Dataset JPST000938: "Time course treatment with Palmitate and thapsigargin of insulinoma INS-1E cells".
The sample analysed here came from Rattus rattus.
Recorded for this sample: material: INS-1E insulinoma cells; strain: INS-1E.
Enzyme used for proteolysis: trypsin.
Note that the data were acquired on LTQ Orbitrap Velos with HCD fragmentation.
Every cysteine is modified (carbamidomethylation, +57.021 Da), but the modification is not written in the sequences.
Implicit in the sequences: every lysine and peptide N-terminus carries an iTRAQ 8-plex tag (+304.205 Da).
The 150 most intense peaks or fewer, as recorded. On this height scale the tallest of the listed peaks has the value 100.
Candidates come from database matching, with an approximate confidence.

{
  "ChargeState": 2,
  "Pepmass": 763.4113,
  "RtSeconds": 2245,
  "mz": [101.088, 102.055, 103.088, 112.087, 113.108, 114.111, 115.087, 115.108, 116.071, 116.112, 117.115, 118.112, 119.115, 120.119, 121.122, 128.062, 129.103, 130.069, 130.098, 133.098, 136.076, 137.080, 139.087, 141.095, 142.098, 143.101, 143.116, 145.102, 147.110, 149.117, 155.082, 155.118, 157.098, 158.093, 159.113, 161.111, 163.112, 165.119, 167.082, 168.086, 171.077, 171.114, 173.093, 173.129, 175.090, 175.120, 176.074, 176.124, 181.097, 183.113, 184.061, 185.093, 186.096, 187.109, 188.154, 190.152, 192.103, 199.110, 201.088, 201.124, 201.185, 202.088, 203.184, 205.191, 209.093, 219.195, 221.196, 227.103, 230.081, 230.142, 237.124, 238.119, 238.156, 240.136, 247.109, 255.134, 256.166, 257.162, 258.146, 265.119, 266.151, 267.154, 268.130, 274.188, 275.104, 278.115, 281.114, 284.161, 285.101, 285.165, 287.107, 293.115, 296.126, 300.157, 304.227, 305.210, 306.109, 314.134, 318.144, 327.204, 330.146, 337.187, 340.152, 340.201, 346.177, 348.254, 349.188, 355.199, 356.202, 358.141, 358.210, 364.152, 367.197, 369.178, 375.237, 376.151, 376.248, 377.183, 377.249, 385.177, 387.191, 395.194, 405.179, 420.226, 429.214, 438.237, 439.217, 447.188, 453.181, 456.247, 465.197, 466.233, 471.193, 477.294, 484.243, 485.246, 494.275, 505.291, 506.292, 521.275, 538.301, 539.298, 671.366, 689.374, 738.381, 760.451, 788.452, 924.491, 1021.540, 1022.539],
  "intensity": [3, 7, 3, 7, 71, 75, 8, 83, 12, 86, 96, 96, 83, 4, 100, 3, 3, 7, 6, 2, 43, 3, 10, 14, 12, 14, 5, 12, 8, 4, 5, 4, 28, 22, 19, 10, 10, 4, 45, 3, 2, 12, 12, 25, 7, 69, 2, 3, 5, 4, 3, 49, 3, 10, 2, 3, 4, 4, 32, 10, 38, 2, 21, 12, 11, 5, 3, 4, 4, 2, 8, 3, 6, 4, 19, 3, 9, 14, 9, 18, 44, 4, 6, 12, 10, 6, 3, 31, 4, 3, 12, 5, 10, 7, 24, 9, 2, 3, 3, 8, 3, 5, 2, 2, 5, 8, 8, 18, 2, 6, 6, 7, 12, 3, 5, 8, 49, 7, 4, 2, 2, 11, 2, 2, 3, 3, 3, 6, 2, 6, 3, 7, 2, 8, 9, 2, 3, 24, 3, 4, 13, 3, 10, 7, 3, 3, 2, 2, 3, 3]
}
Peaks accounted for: 175.120 y1 +R, 274.188 y2 +V, 375.237 y3 +T, 538.301 y4 +Y, 738.381 y6 +AE, 1021.540 y9 +PSV, 376.248 b1 +A, 505.291 b2 +E, 689.374 b4 +PS, 788.452 b5 +V, 158.093 y1-NH3, 257.162 y2-NH3, 358.210 y3-NH3, 521.275 y4-NH3, 671.366 b4-H2O, 348.254 a1, 477.294 a2, 760.451 a5, 240.136 SVA-H2O internal, 258.146 SVA internal, 266.151 PSV-H2O internal, 284.161 PSV internal, 296.126 EPS-H2O internal, 300.157 VAE internal, 314.134 EPS internal, 355.199 PSVA internal, 364.152 AEY internal, 387.191 SVAE internal, 465.197 AEYT internal, 484.243 PSVAE internal, 102.055 E immonium, 112.087 R-NH3 immonium, 136.076 Y immonium, 305.210 tag ion, 113.108 reporter ion, 114.111 reporter ion, 115.108 reporter ion, 116.112 reporter ion, 117.115 reporter ion, 118.112 reporter ion, 119.115 reporter ion, 120.119 reporter ion, 121.122 reporter ion, 137.080 Y immonium M+1, 176.124 y1 M+1, 267.154 PSV-H2O internal M+1, 285.165 PSV internal M+1, 356.202 PSVA internal M+1, 377.249 b1 M+1, 485.246 PSVAE internal M+1, 506.292 b2 M+1, 539.298 y4 M+1, 1022.539 y9 M+1
Candidates:
1. AEPSVAEYTVR 99%
Formula: C60[13C]7H108N17[15N]O22 | Precursor error: -0.7 ppm | Bond coverage: 8 of 10 | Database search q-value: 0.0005 | Protein: DnaJ homolog subfamily C member 3 (Dnajc3, Q9R0T3) | Position in protein: 297-307 | Precursor neutral mass: 1524.808 Da | Residues whose order the peaks leave open: P3-S4, A6-E7